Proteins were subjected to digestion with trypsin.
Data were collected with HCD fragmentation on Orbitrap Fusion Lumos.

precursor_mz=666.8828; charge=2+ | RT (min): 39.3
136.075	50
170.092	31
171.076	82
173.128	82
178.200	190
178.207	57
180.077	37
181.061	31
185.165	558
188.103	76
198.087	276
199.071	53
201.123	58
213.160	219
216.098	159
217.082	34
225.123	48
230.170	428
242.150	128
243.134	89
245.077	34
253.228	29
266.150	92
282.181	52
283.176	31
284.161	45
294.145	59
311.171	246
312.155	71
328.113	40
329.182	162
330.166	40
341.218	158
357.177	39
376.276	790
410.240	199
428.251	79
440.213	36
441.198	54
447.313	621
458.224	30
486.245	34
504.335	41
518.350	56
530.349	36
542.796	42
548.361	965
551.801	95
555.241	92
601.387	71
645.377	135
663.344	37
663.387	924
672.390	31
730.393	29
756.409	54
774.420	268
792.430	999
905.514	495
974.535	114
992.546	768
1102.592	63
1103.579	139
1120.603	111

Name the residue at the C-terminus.
That is lysine (K).

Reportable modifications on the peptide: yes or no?
Yes. Mods: a TMT 6/10/11-plex tag on K10.

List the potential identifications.
* VIQSLEDTAK(tmt) (confidence 99%)

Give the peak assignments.
- 173.128: SL-28 internal
- 185.165: a2
- 188.103: QS-28 internal
- 198.087: QS-18 internal
- 199.071: DT-18 internal
- 201.123: SL internal
- 213.160: b2
- 216.098: QS internal
- 217.082: DT internal
- 225.123: LE-18 internal
- 230.170: cleaved tag
- 242.150: IQ internal
- 243.134: LE internal
- 245.077: ED internal
- 311.171: IQS-18 internal
- 312.155: SLE-18 internal
- 329.182: IQS internal
- 330.166: SLE internal
- 341.218: b3
- 376.276: y1
- 410.240: b4-18
- 428.251: b4
- 447.313: y2
- 458.224: QSLE internal
- 530.349: y3-18
- 548.361: y3
- 551.801: y8-18(2+)
- 645.377: y4-18
- 663.387: y4
- 774.420: y5-18
- 792.430: y5
- 905.514: y6
- 974.535: y7-18
- 992.546: y7
- 1102.592: y8-18
- 1103.579: y8-17
- 1120.603: y8

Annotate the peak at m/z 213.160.
m/z 213.160: b2, the first 2 residues (VI), charge 1+.